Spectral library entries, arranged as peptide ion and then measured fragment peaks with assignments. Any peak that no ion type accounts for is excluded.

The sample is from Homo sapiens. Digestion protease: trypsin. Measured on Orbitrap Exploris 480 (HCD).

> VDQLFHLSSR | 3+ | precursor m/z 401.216
158.092:49 "y1-NH3"; 175.119:311 "y1";
187.108:394 "a2"; 215.103:259 "b2";
262.152:76 "y2"; 300.167:575 "y5 2+";
349.186:396 "y3"; 357.178:260 "int DQL";
373.702:260 "y6 2+"; 398.219:101 "int LFH";
430.244:247 "y7 2+"; 438.233:150 "b4-H2O";
462.268:704 "y4"; 485.268:378 "y8-H2O 2+";
485.762:653 "y8-NH3 2+"; 494.273:137 "y8 2+";
542.782:78 "y9-H2O 2+"; 543.276:92 "y9-NH3 2+";
551.786:758 "y9 2+"; 599.327:917 "y5";
746.395:1000 "y6"; 859.481:403 "y7"
Estimated confidence: 0.99

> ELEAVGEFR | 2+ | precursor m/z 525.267
120.081:364 "imm. F"; 143.118:79 "int AV-CO";
171.113:82 "int AV"; 175.119:150 "y1";
183.077:31 "int EA-H2O"; 201.088:178 "int EA";
215.140:668 "a2"; 225.124:268 "b2-H2O";
243.135:186 "b2"; 305.162:43 "y2-NH3";
322.190:254 "y2"; 354.167:362 "b3-H2O";
372.178:72 "b3"; 425.204:207 "b4-H2O";
443.212:38 "b4"; 451.233:59 "y3";
508.253:1000 "y4"; 607.321:503 "y5";
678.358:599 "y6"; 807.401:675 "y7"
Estimated confidence: 0.99